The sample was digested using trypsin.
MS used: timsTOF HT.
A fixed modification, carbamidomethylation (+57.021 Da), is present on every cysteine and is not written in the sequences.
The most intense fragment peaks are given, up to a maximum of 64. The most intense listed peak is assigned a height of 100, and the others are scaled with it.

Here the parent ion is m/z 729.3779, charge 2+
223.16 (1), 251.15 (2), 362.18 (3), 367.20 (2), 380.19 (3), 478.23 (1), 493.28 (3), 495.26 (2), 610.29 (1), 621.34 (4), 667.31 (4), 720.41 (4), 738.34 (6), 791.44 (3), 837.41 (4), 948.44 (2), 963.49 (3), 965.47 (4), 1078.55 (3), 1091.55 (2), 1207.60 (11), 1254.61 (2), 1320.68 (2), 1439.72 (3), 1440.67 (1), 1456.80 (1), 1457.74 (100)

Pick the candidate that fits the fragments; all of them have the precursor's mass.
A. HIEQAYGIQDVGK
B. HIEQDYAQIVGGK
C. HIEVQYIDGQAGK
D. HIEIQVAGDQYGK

D

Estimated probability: 0.99
Marked peaks: 1457.74 = parent+, 1207.60 = y11+, 738.34 = y7+, 720.41 = b6+, 837.41 = y8+, 965.47 = y9+, 667.31 = y6+, 621.34 = b5+, 1078.55 = y10+, 493.28 = b4+, 380.19 = b3+, 791.44 = b7+, 362.18 = b3-H2O+, 963.49 = b9+, 1320.68 = y12+, 367.20 = y3+, 1091.55 = b10+, 251.15 = b2+, 495.26 = y4+, 1254.61 = b11+, 948.44 = y9-NH3+, 223.16 = a2+, 478.23 = y4-NH3+, 610.29 = y5+